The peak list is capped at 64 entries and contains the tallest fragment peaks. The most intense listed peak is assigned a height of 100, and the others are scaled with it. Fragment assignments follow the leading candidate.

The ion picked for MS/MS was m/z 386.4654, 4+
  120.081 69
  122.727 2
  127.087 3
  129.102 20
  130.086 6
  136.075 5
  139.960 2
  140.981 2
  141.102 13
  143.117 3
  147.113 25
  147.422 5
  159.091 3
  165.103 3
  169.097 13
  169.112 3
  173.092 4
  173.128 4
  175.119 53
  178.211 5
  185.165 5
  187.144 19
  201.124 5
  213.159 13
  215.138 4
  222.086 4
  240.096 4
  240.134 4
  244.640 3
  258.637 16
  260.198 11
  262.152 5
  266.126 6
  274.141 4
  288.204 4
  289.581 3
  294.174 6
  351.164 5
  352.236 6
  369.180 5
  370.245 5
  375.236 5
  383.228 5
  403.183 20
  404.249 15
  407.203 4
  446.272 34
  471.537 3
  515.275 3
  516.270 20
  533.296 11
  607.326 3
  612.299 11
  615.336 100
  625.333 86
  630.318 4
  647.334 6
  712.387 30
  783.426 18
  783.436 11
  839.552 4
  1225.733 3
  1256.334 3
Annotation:
- y1, 147.113
- y2, 260.198
- y4, 404.249
- y5, 533.296
- y6, 647.334
- b2, 266.126
- b3, 403.183
- b4, 516.270
- b4²⁺, 258.637
- b5, 615.336
- b6, 712.387
- b7, 783.426
- y1-H2O, 129.102
- y1-NH3, 130.086
- y5-H2O, 515.275
- y6-NH3, 630.318
ID: HQHLVPALNEGSLK
Estimated confidence: confident, 99%
Mods: none | Molecular formula: C68H111N21O20 | Calculated monoisotopic mass: 1541.8314 Da | Bond coverage: 11 of 13 | Measured neutral mass: 1541.832 Da | Residues the ladder does not order: H1-Q2, G11-S12

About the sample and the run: Species in the dataset: Spodoptera frugiperda and Trichoplusia ni. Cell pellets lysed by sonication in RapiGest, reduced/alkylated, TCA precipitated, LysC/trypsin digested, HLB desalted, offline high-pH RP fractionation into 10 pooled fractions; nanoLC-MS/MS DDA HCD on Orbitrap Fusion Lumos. Sample conditions: strain: High Five; material: cells; extract: tryptic peptides, high pH reversed-phase prefractionated; method: MaxQuant Andromeda peak list, HCD FTMS. The protease used was trypsin. The software merged each recognised isotope cluster into one peak at charge 1.